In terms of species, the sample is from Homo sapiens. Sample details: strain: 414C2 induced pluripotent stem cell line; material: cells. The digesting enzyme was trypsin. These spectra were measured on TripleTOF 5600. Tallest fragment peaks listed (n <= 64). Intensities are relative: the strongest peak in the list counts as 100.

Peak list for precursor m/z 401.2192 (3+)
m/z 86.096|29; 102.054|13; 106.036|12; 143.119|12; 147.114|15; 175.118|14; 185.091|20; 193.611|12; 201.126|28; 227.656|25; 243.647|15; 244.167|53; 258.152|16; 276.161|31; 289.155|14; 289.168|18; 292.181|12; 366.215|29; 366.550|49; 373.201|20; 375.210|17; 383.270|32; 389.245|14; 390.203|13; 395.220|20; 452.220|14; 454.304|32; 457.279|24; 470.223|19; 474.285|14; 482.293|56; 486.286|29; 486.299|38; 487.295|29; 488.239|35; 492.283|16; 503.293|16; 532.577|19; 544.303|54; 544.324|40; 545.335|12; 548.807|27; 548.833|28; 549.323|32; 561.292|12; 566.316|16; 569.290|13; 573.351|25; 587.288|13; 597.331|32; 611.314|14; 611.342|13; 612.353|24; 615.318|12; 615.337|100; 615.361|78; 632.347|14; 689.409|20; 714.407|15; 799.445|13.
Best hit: LGSTEVASNVPK
Match probability: 0.95
Modifications: none
Formula: C51H88N14O19
Calculated mass: 1200.6350 Da
Error: +0.6 ppm
Protein: YTH domain-containing family protein 2 (YTHDF2, Q9Y5A9)
Location: 194-205
Neutral mass: 1200.636 Da
Residues the ladder does not order: L1-E5, N9-V10
Ion assignments:
ion	m/z
y6	615.337
y5	544.303
y2	244.167
b5	488.239
y6-H2O	597.331
imm. L/I	86.096
y4	457.279
prec-H2O³⁺	395.220
b5-H2O	470.223
y1	147.114
y7	714.407
b6-H2O	569.290
a2	143.119